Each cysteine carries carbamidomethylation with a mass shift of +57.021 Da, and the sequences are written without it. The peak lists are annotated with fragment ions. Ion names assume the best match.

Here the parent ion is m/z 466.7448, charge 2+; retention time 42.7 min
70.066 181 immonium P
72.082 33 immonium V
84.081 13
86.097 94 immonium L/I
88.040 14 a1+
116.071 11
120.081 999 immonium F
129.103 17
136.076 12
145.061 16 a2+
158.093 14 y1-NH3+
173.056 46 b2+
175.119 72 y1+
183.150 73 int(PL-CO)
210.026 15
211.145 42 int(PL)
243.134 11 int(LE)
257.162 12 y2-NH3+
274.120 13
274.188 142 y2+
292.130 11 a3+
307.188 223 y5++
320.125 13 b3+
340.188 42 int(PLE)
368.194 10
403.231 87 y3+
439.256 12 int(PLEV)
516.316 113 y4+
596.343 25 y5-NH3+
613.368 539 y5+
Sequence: DGFPLEVR [99%]
Precursor error: -1.4 ppm | Intensity explained: 97% | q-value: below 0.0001 | Residues the ladder does not order: D1-G2

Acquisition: Sampled organism(s): Fusarium graminearum. Conditions of this sample: extract: stress granule-enriched fraction. enzyme=trypsin. Instrument = Q Exactive.